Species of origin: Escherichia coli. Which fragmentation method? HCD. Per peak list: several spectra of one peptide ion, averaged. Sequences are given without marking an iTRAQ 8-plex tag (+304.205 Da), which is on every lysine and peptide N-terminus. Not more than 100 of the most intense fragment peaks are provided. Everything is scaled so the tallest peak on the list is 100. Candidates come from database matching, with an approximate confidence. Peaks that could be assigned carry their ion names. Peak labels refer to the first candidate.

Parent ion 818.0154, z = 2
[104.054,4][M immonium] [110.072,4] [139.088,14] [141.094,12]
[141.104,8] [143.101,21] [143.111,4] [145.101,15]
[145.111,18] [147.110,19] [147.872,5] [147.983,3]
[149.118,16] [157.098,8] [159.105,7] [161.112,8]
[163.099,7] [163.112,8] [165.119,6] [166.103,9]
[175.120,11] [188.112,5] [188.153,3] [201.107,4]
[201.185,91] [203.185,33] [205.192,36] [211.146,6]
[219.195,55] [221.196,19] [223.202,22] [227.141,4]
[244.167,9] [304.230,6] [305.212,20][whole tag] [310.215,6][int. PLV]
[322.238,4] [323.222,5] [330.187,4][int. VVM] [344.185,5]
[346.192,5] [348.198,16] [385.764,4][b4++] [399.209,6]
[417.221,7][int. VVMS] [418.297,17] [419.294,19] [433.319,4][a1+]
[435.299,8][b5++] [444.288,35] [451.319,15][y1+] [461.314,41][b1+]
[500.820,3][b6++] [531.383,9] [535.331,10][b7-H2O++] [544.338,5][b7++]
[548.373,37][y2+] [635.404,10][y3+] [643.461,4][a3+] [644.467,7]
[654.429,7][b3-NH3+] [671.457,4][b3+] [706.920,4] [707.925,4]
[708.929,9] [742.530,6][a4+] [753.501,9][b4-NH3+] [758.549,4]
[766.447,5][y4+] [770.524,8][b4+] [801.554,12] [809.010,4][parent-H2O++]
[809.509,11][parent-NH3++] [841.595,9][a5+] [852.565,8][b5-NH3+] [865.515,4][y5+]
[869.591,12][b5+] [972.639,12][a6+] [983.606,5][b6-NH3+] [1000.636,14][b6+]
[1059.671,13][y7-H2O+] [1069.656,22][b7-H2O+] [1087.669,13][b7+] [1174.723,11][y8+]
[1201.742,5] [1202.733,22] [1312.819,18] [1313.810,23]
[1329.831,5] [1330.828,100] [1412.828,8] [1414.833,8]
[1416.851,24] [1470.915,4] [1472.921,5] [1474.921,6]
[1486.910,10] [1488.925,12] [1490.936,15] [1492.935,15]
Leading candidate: RPLVVMSPK
Reliability: 99%
PTMs: only the fixed ones
Calculated mass: 1634.0163 Da
Share of listed intensity explained: 28%
Bond coverage: 7 of 8
Order not shown by the fragments: P2-L3